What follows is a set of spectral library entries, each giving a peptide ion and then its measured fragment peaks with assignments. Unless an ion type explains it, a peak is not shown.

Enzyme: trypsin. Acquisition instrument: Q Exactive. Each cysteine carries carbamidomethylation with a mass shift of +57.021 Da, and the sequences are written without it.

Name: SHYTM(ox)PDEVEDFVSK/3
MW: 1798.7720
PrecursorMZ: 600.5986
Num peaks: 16
84.08 104 imm(K-NH3)
88.04 53 imm(D)
120.08 179 imm(F)
129.10 149 y1-H2O
130.09 95 y1-NH3
136.08 999 imm(Y)
147.11 209 y1
225.10 129 b2
234.15 79 y2
342.13 28 int PDE
388.16 83 b3
471.20 37 b4-H2O
489.21 66 b4
618.23 75 b5-H2O
636.25 124 b5
724.35 72 y6
Confidence: very high, 99%

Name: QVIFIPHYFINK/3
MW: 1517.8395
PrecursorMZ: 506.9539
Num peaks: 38
110.07 207 imm(H)
120.08 450 imm(F)
129.10 306 y1-H2O
130.09 101 y1-NH3
136.08 110 imm(Y)
147.11 109 y1
200.14 185 a2
207.12 67 int PH-CO
210.12 140 b2-H2O
213.16 35 int VI
228.13 65 b2
235.12 381 int PH
244.13 63 y2-NH3
261.16 349 y2
283.14 53 int YF-CO
301.13 66 int HY
311.14 97 int YF
323.21 108 b3-H2O
324.19 47 b3-NH3
374.24 72 y3
398.18 113 int PHY
448.20 41 int HYF
470.28 237 b4-H2O
521.31 182 y4
538.26 50 int YFIN
545.25 199 int PHYF
561.28 37 int HYFI
583.36 249 b5-H2O
658.33 239 int PHYFI
680.42 76 b6-H2O
684.37 344 y5
772.38 48 int PHYFIN
817.47 406 b7-H2O
821.43 489 y6
901.46 46 y7-NH3
918.48 999 y7
980.53 136 b8-H2O
1127.60 37 b9-H2O
Confidence: very high, 99%

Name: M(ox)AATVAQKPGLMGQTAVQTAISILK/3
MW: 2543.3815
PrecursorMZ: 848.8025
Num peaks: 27
185.13 451 int AI
191.08 591 a2
199.18 362 int IL-CO
200.10 119 int AQ
201.12 301 int TV
219.08 999 b2
226.12 316 b3-CH4SO
227.18 350 int IL
260.20 391 y2
290.12 697 b3
343.20 163 int AATV
373.15 485 b4-H2O
391.16 271 b4
399.21 117 int PGLM
460.31 560 y4
472.22 181 b5-H2O
573.40 123 y5
745.48 539 y7
856.51 155 y8-NH3
864.49 322 y17 2+
873.54 514 y8
972.61 518 y9
1043.64 484 y10
1068.62 195 y21-H2O 2+
1144.69 500 y11
1329.77 429 y13
1727.97 854 y17
Confidence: very high, 99%

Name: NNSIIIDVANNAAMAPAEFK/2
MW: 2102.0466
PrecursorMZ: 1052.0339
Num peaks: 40
147.11 21 y1
169.10 49 int AP
199.18 19 int II-CO
201.12 18 int SI
212.07 77 b2-NH3
227.18 16 int II
229.09 277 b2
294.18 119 y2
297.16 23 int NSI-H2O
298.11 569 b3-H2O
298.14 115 int PAE
299.10 24 b3-NH3
314.21 18 int SII
315.17 30 int NSI
316.13 216 b3
342.20 18 int IID
369.18 37 int APAE
401.22 20 a4
405.21 53 y3-H2O
411.20 356 b4-H2O
423.22 24 y3
429.21 135 b4
445.21 80 int PAEF
514.30 16 a5
542.29 105 b5
573.30 47 y5-H2O
591.31 999 y5
644.34 24 y6-H2O
655.37 18 b6
662.35 375 y6
793.39 189 y7
864.43 221 y8
935.47 79 y9
1049.50 35 y10
1163.55 155 y11
1234.58 173 y12
1333.66 78 y13
1448.69 256 y14
1561.76 246 y15
1674.85 130 y16
Confidence: very high, 99%

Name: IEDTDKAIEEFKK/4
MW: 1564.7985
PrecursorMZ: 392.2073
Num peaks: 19
120.08 292 imm(F)
129.10 999 y1-H2O
130.09 183 y1-NH3
147.11 227 y1
215.14 92 a2
243.13 74 b2
275.21 144 y2
416.21 50 int TDKA
422.28 188 y3
496.79 44 y8 2+
533.31 141 y4-H2O
551.32 156 y4
680.36 368 y5
755.36 64 b7-H2O
793.45 150 y6
864.48 220 y7
974.57 54 y8-H2O
1107.61 46 y9
1208.65 77 y10
Confidence: very high, 99%